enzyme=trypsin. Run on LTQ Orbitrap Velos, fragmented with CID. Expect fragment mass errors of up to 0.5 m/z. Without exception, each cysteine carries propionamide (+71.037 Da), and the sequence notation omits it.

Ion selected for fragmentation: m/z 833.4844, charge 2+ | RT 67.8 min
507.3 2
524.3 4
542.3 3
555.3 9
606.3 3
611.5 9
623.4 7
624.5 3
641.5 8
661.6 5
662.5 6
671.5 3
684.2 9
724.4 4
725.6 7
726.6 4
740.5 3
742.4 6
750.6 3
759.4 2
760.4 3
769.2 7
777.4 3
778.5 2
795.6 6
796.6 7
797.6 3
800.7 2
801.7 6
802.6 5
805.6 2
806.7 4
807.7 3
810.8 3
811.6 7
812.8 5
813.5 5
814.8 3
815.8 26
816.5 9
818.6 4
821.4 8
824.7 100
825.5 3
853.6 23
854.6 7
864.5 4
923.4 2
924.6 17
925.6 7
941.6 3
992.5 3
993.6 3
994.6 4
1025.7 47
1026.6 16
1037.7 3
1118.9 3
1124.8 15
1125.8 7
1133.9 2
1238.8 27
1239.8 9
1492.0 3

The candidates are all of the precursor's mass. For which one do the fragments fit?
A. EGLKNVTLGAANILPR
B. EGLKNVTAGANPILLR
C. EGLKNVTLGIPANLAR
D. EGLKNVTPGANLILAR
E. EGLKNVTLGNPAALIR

Final answer: B, EGLKNVTAGANPILLR. The number of matched b and y ions is 12 for A, 17 for B, 12 for C, 11 for D and 13 for E.

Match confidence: 99%
Annotated peaks: {"824.7": "parent-H2O++", "1025.7": "y(10)", "1238.8": "y(12)", "853.6": "y(8)", "924.6": "y(9)", "1026.6": "y(10) M+1", "1124.8": "y(11)", "1239.8": "y(12) M+1", "611.5": "y(5)", "684.2": "y(13)++", "641.5": "b(6)", "1125.8": "y(11) M+1", "925.6": "y(9) M+1", "623.4": "b(6)-H2O", "725.6": "y(6)", "854.6": "y(8) M+1", "742.4": "b(7)", "795.6": "b(8)-H2O", "813.5": "b(8)", "524.3": "b(5)-H2O", "726.6": "y(6) M+1", "724.4": "b(7)-H2O", "1037.7": "b(11)-H2O", "740.5": "y(14)++", "941.6": "b(10)", "1492.0": "b(15)", "542.3": "b(5)"}